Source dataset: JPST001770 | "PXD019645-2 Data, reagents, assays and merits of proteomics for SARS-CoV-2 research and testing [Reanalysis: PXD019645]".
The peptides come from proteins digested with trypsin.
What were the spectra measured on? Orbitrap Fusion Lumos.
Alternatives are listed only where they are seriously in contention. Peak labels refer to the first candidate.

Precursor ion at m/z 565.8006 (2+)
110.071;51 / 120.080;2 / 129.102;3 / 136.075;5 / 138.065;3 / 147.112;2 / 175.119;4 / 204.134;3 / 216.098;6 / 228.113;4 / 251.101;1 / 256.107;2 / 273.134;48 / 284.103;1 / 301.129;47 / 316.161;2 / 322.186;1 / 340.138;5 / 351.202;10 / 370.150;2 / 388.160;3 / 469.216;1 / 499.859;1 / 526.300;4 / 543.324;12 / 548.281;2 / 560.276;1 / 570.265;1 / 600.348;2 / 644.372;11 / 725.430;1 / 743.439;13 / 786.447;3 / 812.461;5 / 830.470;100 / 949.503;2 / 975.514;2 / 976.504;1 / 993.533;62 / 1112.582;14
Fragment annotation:
175.119  y1 +R
543.324  y5
644.372  y6 +T
743.439  y7 +V
830.470  y8 +S
993.533  y9 +Y
301.129  b2 +HY
388.160  b3 +S
316.161  y3-NH3
526.300  y5-NH3
725.430  y7-H2O
812.461  y8-H2O
975.514  y9-H2O
976.504  y9-NH3
370.150  b3-H2O
469.216  b4-H2O
570.265  b5-H2O
273.134  a2
251.101  YS internal
110.071  immonium H
136.075  immonium Y
Interpretation: HYSVTPLGTR (0.99)
Theoretical neutral mass: 1129.5880 Da
Mass error: -1.2 ppm
Backbone bonds with an ion: 6 of 9
Measured neutral mass: 1129.587 Da
Order not shown by the fragments: P6-T9